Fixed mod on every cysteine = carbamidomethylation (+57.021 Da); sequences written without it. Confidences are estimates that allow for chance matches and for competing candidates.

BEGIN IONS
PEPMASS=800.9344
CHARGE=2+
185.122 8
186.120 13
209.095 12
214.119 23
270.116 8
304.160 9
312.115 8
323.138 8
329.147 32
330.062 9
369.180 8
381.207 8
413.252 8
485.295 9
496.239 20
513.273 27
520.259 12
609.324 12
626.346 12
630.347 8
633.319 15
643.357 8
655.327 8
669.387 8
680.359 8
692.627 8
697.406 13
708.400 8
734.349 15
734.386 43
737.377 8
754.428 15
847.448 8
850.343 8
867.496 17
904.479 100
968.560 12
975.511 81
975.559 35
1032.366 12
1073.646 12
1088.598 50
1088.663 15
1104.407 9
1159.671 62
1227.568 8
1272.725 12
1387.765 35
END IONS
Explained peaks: 304.160 y2 +ER, 633.319 y5 +ITD, 847.448 y7 +IT, 904.479 y8 +G, 975.511 y9 +A, 1088.598 y10 +L, 1272.725 y12 +LA, 1387.765 y13 +D, 214.119 b2 +NV, 329.147 b3 +D, 513.273 b5 +LA, 626.346 b6 +L, 867.496 b9 +AGI, 968.560 b10 +T, 312.115 b3-NH3, 496.239 b5-NH3, 609.324 b6-NH3, 680.359 b7-NH3, 737.377 b8-NH3, 186.120 a2
Candidate peptides:
1. NVDLALAGITITDER	99%
Modified residues: none
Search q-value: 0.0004
Protein: Glutamine-binding periplasmic protein (glnH, P0AEQ5)
Residues: 83-97
Neutral mass: 1599.854 Da

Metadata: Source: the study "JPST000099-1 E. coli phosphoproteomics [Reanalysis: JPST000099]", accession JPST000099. Organism: Escherichia coli. Experimental condition: extract: phosphopeptide enrichment. The protease here was trypsin. The data come from TripleTOF 5600.